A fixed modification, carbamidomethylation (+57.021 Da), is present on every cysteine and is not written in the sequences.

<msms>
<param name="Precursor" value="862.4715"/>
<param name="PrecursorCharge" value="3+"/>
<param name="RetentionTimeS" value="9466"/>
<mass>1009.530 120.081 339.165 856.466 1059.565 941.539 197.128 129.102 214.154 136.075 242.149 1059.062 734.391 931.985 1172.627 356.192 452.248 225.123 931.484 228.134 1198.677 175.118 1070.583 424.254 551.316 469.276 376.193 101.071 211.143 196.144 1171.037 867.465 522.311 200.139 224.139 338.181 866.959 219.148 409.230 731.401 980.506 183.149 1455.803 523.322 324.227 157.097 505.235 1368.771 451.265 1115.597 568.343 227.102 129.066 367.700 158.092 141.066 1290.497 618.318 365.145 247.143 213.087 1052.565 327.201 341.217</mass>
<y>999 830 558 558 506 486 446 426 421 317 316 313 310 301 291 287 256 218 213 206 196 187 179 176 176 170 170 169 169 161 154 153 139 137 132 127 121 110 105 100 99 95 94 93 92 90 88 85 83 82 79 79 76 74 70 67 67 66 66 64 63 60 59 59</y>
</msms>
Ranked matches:
  QLNLVGVEGGYSGIKEPLLIESNR (99%)
Modified residues: none
Calculated mass: 2584.3861 Da
Intensity explained: 77%
Peak labels:
ion	m/z
a1	101.071
int VG-CO	129.102
imm Y	136.075
int VG	157.097
y1-NH3	158.092
y1	175.118
int PL-CO	183.149
int LN-CO	200.139
int PL	211.143
a2	214.154
b2-H2O	224.139
b2-NH3	225.123
int EP	227.102
int LN	228.134
b2	242.149
int PLL	324.227
int NLV	327.201
b3-H2O	338.181
b3-NH3	339.165
int LNL	341.217
b3	356.192
int GGYS	365.145
y3	376.193
b4-H2O	451.265
b4-NH3	452.248
b4	469.276
y4	505.235
b5-NH3	551.316
b5	568.343
y5	618.318
y6	731.401
p-H2O+++	856.466
y16++	866.959
y16++ iso1	867.465
y17++	931.484
y17++ iso1	931.985
y8	941.539
y19++	1009.530
y9-H2O	1052.565
y20++	1059.062
y20++ iso1	1059.565
y9	1070.583
y21++	1115.597
y22++	1172.627
y10	1198.677
y12	1368.771
y13	1455.803

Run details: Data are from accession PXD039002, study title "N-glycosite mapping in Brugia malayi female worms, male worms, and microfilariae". Source organism: Brugia malayi. The sample: material: whole worms; time: adult male; treatment: PNGase F deglycosylation in 18O water; extract: total tryptic peptides (no enrichment). For digestion, trypsin was used. What were the spectra measured on? Q Exactive.